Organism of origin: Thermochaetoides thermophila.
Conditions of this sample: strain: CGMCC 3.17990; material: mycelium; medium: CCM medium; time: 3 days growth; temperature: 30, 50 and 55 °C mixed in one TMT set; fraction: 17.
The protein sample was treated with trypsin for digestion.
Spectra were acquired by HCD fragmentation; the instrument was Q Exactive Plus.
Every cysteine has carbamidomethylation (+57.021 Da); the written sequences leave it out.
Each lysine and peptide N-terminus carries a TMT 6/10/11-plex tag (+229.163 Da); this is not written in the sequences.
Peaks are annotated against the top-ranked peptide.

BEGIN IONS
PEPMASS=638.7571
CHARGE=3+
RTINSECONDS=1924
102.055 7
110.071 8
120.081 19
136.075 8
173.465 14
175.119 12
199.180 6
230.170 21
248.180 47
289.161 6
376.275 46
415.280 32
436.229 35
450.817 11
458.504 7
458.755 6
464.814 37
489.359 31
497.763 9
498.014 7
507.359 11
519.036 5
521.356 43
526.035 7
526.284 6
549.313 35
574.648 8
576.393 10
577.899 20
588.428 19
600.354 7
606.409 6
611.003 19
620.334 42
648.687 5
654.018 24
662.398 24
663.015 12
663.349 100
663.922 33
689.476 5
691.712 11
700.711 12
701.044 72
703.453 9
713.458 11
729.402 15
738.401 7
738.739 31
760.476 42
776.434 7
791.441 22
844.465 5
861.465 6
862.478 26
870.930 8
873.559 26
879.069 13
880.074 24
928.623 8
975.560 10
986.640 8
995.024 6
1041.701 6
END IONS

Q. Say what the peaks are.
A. 376.275 y1 +K; 489.359 y2 +I; 588.428 y3 +V; 703.453 y4 +D; 760.476 y5 +G; 873.559 y6 +L; 986.640 y7 +I; 415.280 b3 2+ +KLE; 928.623 b4 +V; 464.814 b4 2+; 1041.701 b5 +I; 521.356 b5 2+; 577.899 b6 2+ +L; 606.409 b7 2+ +G; 663.922 b8 2+ +D; 713.458 b9 2+ +V; 102.055 E immonium; 230.170 cleaved tag

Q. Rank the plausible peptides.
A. KLEVILGDVIK
Confidence: firm, 99%
Competing matches: none

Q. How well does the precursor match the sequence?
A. Calculated m/z: 638.7584; error: -2.0 ppm.

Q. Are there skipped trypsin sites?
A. Missed after K1; count 1.

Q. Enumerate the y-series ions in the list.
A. y1, y2, y3, y4, y5, y6 and y7.

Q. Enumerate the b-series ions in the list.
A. b3, b4, b5, b6, b7, b8 and b9.